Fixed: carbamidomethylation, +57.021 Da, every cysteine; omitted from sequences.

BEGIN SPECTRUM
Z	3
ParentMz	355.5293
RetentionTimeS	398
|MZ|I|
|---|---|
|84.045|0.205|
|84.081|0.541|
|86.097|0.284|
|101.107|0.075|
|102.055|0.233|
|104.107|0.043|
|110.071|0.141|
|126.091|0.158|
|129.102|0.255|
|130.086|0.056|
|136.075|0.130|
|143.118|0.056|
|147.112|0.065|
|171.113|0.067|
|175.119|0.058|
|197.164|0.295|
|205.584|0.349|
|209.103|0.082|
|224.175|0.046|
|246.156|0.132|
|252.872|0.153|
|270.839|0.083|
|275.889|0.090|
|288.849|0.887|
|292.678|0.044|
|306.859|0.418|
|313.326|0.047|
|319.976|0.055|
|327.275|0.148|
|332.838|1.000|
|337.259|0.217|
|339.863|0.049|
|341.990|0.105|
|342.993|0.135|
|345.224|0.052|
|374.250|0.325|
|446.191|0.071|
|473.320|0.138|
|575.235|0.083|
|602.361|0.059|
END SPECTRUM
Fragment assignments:
147.112 y1
374.250 y3
473.320 y4
602.361 y5
171.113 b1
129.102 y1-H2O
130.086 y1-NH3
292.678 y5-H2O++
446.191 b3-NH3
575.235 b4-NH3
143.118 a1
84.045 E-H2O immonium
84.081 K-NH3 immonium
101.107 K immonium
102.055 E immonium
136.075 Y immonium
Ranking:
- (ac)-KYEEVARK - about even
- K(ac)YEEVARK - less likely
Positional isomers that this scan does not fully resolve.
Neutral mass: 1063.566 Da

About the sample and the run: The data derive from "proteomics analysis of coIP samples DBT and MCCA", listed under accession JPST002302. The biological material was derived from Mus musculus. Recorded for this sample: treatment: IgG control pull-down. Proteins were subjected to digestion with trypsin. The peptide ions were fragmented by HCD; the mass spectrometer was Q Exactive.